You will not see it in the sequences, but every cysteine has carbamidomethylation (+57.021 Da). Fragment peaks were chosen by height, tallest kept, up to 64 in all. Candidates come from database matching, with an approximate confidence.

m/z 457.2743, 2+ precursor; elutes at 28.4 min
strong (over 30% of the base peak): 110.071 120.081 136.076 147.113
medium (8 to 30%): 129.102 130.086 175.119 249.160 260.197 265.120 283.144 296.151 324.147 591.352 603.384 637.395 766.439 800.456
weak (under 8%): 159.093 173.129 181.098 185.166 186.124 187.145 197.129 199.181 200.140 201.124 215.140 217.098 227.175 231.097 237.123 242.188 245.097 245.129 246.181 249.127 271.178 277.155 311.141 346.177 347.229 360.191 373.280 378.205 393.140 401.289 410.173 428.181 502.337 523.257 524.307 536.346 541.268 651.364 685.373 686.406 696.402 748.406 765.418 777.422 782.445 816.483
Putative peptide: IYTYILK (low); IYTYIIK (low)
I/L variants: identical fragment masses.
Peak identities, assuming the first:
y1	147.113
y2	260.197
y3	373.280
y4	536.346
y5	637.395
y6	800.456
b2	277.155
b3	378.205
b4	541.268
y1-18	129.102
y1-17	130.086
y2-18	242.188
y6-18	782.445
b3-18	360.191
b4-18	523.257
a2	249.160
int(YTY-18)	410.173
int(YTY)	428.181
Imm-Y	136.076

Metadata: Sample details: organism: Plasmodium falciparum; strain: NF54; extract: streptavidin pull-down of biotinylated proteins; method: nanoLC-MS/MS Orbitrap Exploris 480 DDA positive mode. The peptides come from proteins digested with trypsin. Fragmentation mode: HCD.